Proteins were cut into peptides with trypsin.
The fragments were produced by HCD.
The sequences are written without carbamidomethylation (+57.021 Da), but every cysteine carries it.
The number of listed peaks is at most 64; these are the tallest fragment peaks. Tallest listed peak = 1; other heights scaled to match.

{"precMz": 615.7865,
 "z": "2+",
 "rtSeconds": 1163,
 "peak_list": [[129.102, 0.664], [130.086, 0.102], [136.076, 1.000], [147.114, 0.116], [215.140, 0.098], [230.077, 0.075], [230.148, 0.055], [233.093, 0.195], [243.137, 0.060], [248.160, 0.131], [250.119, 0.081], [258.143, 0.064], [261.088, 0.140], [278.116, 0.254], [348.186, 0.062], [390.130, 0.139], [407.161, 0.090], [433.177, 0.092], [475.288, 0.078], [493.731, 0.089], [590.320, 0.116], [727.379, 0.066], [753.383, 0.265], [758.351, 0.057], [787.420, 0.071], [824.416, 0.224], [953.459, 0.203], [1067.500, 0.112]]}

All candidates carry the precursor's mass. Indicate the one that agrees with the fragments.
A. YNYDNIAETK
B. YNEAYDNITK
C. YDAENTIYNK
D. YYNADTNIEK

(B)
For the b and y ions, the match counts are 5 for A, 10 for B, 2 for C and 2 for D.

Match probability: 0.99
Fragment assignments: y(1)+ (147.114), y(2)+ (248.160), y(4)+ (475.288), y(5)+ (590.320), y(6)+ (753.383), y(7)+ (824.416), y(8)+ (953.459), y(9)+ (1067.500), b(2)+ (278.116), b(3)+ (407.161), y(1)-H2O+ (129.102), y(1)-NH3+ (130.086), y(2)-H2O+ (230.148), b(2)-NH3+ (261.088), b(3)-NH3+ (390.130), a(2)+ (250.119), int IT (215.140), int DN (230.077), Y immonium (136.076)